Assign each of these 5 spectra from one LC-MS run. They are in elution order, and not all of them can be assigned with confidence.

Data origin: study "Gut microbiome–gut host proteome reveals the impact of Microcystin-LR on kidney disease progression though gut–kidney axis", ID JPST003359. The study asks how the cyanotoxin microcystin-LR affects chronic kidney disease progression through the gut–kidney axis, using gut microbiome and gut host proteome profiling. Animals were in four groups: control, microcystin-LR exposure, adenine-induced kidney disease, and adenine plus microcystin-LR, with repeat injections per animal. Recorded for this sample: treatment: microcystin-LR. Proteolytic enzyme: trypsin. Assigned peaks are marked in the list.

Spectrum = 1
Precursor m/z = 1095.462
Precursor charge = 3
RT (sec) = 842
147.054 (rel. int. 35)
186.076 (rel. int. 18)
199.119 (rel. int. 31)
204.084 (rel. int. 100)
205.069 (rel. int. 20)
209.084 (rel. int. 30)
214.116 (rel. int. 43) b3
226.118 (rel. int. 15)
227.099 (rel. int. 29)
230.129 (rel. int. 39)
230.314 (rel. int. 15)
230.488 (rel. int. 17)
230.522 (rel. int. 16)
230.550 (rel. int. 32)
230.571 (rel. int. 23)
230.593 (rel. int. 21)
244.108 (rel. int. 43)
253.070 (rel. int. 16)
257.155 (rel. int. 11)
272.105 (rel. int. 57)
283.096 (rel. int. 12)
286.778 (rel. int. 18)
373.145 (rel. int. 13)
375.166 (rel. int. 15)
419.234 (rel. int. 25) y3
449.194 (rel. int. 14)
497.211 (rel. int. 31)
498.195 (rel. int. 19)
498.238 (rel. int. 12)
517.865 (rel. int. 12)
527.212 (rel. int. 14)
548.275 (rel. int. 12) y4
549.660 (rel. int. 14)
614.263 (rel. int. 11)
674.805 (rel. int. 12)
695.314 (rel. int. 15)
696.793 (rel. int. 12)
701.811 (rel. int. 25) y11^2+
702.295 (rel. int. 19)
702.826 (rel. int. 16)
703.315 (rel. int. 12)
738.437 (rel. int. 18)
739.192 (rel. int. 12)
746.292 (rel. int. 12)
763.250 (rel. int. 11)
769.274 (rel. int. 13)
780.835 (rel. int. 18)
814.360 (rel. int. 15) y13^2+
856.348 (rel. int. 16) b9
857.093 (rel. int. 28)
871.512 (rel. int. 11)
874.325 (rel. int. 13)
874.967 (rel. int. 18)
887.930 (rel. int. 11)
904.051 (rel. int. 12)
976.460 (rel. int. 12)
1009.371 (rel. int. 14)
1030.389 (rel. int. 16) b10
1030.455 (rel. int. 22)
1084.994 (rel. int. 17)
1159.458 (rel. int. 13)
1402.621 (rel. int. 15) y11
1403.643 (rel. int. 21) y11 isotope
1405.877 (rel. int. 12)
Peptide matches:
- VGGAPGC[+71.0371]DQC[+71.0371]QPEPC[+71.0371]PQPC[+71.0371]TPEQQEPFR with an M+2 precursor, 70%
- VGGAPGC[+71.0371]DQC[+71.0371]Q[+0.9840]PEPC[+71.0371]PQPC[+71.0371]TPEQQEPFR with an M+1 precursor, 15%
A deamidated peptide is hard to tell from a heavier isotope of the unmodified one.

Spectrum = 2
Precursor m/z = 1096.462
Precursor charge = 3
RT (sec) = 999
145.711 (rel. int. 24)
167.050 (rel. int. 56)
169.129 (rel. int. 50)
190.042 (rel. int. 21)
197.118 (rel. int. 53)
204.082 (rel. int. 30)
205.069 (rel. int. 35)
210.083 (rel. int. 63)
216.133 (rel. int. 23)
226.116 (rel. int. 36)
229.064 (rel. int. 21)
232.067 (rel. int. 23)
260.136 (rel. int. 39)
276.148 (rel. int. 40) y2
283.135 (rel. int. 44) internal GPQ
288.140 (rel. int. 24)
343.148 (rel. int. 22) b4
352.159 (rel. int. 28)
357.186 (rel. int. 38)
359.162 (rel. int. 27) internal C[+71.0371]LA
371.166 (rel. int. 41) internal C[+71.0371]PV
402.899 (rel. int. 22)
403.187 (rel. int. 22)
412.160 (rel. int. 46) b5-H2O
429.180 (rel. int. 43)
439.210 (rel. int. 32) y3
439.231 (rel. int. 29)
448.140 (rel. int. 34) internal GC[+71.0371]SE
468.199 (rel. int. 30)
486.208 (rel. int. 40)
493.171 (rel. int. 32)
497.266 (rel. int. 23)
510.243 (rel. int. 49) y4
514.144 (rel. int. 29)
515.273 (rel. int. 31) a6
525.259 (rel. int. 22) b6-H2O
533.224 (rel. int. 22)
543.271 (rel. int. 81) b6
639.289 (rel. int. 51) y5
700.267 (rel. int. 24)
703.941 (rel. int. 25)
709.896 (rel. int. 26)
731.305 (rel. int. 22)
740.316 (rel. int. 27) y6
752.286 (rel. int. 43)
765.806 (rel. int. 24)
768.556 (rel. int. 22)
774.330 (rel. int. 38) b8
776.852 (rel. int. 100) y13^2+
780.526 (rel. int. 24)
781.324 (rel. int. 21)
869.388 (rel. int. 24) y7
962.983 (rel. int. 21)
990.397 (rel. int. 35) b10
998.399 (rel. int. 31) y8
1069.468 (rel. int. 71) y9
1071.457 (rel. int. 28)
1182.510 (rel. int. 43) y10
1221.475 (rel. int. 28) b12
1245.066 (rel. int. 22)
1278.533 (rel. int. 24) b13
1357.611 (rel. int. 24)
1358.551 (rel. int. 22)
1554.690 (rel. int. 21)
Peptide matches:
- APSSSLGC[+71.0371]SEGC[+71.0371]GPQGC[+71.0371]PVC[+71.0371]LAEETEAYEK with an M+1 precursor, 85%

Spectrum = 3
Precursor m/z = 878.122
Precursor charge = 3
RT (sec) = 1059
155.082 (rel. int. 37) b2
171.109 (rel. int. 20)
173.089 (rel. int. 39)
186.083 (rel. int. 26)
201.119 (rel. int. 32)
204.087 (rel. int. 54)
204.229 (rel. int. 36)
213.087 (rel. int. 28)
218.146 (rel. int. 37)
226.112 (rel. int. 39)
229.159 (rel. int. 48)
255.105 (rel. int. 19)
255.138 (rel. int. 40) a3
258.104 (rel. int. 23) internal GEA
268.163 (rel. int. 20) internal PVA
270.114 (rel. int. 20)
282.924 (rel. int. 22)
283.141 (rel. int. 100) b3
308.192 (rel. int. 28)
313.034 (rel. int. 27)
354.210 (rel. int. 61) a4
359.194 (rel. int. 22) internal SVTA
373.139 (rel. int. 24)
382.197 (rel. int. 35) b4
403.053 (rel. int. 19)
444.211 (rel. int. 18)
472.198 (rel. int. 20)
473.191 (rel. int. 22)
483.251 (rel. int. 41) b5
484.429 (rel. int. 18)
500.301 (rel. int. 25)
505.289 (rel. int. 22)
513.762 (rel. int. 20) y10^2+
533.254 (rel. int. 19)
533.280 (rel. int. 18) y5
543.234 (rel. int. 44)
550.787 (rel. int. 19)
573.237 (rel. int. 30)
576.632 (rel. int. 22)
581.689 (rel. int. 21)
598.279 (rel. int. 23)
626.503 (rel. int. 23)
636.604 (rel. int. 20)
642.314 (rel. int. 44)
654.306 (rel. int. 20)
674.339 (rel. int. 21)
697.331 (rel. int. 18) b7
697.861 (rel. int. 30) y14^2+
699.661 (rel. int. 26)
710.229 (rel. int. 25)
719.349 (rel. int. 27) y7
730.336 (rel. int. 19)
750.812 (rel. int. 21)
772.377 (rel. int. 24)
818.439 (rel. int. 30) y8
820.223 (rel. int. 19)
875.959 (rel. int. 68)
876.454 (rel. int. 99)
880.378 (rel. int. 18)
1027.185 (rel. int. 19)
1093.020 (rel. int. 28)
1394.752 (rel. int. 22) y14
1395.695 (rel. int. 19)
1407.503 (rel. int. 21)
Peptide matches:
- GPQVTVDGEAVALPVATAHVSVTAEGR with an M+1 precursor, 90%

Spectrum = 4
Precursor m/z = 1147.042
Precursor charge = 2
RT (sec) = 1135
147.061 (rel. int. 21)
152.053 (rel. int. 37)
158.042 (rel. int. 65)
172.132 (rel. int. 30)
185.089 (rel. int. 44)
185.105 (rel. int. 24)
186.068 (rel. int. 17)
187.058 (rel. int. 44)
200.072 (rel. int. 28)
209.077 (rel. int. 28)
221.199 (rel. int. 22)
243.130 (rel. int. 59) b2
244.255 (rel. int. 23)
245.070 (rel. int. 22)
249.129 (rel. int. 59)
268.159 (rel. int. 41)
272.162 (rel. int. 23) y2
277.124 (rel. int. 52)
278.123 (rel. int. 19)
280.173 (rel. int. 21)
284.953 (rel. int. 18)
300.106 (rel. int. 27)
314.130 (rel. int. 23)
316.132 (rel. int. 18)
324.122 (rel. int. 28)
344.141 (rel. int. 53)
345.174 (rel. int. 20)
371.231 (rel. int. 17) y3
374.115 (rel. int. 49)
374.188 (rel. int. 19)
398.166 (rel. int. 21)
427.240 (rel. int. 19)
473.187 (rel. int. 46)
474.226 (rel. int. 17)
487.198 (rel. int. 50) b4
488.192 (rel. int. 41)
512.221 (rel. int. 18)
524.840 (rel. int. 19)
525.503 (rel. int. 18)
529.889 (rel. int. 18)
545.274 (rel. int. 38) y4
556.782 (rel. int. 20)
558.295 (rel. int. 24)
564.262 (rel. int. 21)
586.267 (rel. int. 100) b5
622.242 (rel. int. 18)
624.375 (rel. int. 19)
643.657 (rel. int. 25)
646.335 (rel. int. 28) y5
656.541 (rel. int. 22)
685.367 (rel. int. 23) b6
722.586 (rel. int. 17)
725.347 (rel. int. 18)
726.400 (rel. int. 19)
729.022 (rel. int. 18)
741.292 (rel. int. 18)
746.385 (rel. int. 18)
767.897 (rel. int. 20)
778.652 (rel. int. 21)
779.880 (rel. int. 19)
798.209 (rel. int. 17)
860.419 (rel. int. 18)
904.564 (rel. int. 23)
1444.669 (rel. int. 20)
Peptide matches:
- IEEDVVVTDSGM[+15.9949]ELLTC[+71.0371]VPR with an M+1 precursor, 90%

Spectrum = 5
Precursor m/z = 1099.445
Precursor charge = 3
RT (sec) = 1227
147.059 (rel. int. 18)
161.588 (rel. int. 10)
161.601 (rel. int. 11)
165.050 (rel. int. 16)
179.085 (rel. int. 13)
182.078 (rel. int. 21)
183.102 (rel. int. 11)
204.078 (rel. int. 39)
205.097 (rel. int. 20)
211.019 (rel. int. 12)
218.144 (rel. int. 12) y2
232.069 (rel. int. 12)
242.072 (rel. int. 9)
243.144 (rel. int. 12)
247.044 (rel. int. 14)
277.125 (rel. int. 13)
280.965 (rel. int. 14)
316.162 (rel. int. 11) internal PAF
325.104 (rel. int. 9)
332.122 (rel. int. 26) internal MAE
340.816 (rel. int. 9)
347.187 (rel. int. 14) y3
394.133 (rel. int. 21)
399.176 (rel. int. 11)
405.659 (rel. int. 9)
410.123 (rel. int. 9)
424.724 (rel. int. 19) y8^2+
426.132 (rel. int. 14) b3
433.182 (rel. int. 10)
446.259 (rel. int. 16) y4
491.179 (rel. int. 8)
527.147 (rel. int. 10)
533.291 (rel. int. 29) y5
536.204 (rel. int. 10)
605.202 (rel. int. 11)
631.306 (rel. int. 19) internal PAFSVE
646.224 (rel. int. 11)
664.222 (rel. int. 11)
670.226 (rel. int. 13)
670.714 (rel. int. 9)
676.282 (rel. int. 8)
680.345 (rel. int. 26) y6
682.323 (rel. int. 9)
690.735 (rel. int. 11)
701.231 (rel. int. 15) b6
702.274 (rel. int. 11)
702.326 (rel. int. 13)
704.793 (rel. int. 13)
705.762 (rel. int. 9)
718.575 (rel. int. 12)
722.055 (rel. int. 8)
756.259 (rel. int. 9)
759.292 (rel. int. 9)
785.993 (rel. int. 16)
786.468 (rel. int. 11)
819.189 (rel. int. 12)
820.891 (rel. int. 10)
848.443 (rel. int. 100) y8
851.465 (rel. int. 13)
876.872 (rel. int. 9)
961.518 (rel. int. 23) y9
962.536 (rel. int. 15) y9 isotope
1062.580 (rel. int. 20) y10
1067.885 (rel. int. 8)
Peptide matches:
- YDM[+15.9949]MGSC[+71.0371]SYTMAELC[+71.0371]GSDETLPAFSVEAK with an M+2 precursor, 60%
- YDMM[+15.9949]GSC[+71.0371]SYTMAELC[+71.0371]GSDETLPAFSVEAK with an M+2 precursor, 20%
- YDMMGSC[+71.0371]SYTM[+15.9949]AELC[+71.0371]GSDETLPAFSVEAK with an M+2 precursor, 10%
The site of the modification is ambiguous.